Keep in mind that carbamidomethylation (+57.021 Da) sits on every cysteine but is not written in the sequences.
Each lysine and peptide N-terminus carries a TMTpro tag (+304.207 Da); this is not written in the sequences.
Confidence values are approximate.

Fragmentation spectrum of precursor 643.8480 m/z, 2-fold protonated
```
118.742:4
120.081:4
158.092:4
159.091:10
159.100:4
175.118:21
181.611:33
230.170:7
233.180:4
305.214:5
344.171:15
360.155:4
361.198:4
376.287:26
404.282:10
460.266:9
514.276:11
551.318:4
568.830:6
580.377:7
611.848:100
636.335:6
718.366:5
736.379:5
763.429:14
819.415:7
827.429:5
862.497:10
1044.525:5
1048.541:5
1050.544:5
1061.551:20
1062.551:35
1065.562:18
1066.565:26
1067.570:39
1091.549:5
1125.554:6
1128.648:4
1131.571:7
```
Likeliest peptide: VM(ox)FEVWR
How sure: confident, 99%
Mods: oxidation on M2 | Intensity explained: 50% | Cleavages seen: 5 of 6 | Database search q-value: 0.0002 | Protein: Nuclear cap-binding protein subunit 1 (NCBP1, Q09161) | Protein positions: 589-595 | Measured neutral mass: 1285.681 Da
Ion assignments:
```
118.742:4 ?
120.081:4 F immonium
158.092:4 y1-NH3
159.091:10 W immonium
159.100:4 ?
175.118:21 y1
181.611:33 ?
230.170:7 ?
233.180:4 ?
305.214:5 tag ion
344.171:15 y2-NH3
360.155:4 ?
361.198:4 y2
376.287:26 a1
404.282:10 b1
460.266:9 y3
514.276:11 ?
551.318:4 b2
568.830:6 ?
580.377:7 ?
611.848:100 prec-CH4SO 2+
636.335:6 ?
718.366:5 y5-H2O
736.379:5 y5
763.429:14 b4-CH4SO
819.415:7 y6-CH4SO
827.429:5 b4
862.497:10 b5-CH4SO
1044.525:5 ?
1048.541:5 ?
1050.544:5 ?
1061.551:20 ?
1062.551:35 ?
1065.562:18 ?
1066.565:26 ?
1067.570:39 ?
1091.549:5 ?
1125.554:6 ?
1128.648:4 ?
1131.571:7 ?
```

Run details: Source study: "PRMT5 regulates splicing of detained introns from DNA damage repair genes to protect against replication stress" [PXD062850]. The sample was prepared from Homo sapiens. Cleavage enzyme: trypsin. Spectra were acquired by HCD fragmentation; the instrument was Orbitrap Eclipse.